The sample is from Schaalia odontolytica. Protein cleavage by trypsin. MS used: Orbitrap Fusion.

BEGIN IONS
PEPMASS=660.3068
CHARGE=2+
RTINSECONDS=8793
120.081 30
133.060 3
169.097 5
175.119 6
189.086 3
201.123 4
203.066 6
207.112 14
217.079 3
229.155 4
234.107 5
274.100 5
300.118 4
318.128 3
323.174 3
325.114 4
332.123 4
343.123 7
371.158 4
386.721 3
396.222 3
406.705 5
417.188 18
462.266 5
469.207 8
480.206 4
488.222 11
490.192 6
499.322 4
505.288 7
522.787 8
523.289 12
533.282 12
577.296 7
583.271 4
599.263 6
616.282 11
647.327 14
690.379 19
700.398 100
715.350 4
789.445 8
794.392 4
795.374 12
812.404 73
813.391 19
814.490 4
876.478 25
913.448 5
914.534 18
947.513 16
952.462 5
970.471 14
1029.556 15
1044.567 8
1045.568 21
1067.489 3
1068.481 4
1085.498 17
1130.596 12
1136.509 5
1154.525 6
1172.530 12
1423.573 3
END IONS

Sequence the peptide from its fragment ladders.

Precursor m/z = 660.3068, charge = 2+, neutral mass = 1318.599 Da.

The y series goes from the C-terminus, and its starting value is water plus a proton (19.018):
y 417.188: +398.170 = unidentified residues
y 488.222: +71.034 = A
y 616.282: +128.060 = Q
y 715.350: +99.068 = V
y 812.404: +97.054 = P
y 913.448: +101.044 = T
y 970.471: +57.023 = G
y 1085.498: +115.027 = D
y 1172.530: +87.032 = S
From the last y ion to the intact peptide (MH+): 147.08 = F

From these steps alone: FSDGTPVQA[gap 398.170].

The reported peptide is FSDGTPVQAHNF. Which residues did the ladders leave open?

HNF accounts for the 398.170 gap (calc. 398.170).
Whole peptide: calculated 1318.594 Da, measured 1318.599.

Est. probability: 99%
Peaks accounted for:
417.188: y3
488.222: y4
616.282: y5
715.350: y6
812.404: y7
406.705: y7++
913.448: y8
970.471: y9
1085.498: y10
1172.530: y11
1154.525: b11
795.374: y7-NH3
952.462: y9-H2O
1067.489: y10-H2O
1068.481: y10-NH3
332.123: b3-H2O
490.192: b5-H2O
1136.509: b11-H2O
207.112: a2
274.100: internal DGT
371.158: internal DGTP
396.222: internal PVQA
533.282: internal PVQAH
647.327: internal PVQAHN
120.081: imm(F)